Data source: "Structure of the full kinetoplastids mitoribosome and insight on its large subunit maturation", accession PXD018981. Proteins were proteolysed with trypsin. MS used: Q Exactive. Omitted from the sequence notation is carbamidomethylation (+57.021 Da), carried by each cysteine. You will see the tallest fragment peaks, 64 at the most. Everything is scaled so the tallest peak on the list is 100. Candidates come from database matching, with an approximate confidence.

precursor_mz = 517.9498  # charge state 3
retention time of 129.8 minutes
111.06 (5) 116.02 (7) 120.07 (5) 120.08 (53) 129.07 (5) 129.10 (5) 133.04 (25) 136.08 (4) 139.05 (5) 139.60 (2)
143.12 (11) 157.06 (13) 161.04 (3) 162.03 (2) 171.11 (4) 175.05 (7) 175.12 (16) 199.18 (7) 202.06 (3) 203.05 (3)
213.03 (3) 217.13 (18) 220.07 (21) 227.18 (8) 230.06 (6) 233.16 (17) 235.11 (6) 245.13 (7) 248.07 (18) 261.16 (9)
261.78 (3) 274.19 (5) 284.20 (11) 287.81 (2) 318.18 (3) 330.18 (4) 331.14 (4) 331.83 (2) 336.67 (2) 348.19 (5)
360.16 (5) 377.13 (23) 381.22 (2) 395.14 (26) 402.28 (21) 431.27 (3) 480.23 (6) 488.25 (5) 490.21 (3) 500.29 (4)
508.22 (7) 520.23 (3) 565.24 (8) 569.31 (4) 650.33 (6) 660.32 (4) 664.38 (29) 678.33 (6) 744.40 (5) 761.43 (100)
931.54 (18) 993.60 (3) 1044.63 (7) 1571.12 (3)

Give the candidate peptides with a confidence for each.
CSFILGIPFDKVR (very high)

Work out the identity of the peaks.
y1 175.12; y2 274.19; y3 402.28; y5 664.38; y6 761.43; y6++ 381.22; y8 931.54; y9 1044.63; b2 248.07; b3 395.14; b4 508.22; b6 678.33; y4-NH3 500.29; y6-NH3 744.40; b2-H2O 230.06; b3-H2O 377.13; b4-H2O 490.21; b6-H2O 660.32; a1 133.04; a2 220.07; a4 480.23; a6 650.33; internal LG-CO 143.12; internal LG 171.11; internal IL-CO 199.18; internal PF-CO 217.13; internal IL 227.18; internal FI-CO 233.16; internal SF 235.11; internal PF 245.13; internal FI 261.16; internal ILG 284.20; internal SFI-H2O 330.18; internal SFI 348.19; internal PFD 360.16; internal FILG 431.27; internal PFDK 488.25; immonium F 120.08

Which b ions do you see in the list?
b2, b3, b4 and b6.

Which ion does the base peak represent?
Peak at m/z 761.43, assigned y6: the last 6 residues (PFDKVR), charge 1+.

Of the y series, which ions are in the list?
y1, y2, y3, y5, y6, y8 and y9.

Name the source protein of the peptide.
Uncharacterized protein (LtaPh_3032500, A0A640KPI4, Leishmania tarentolae), residues 454 to 466.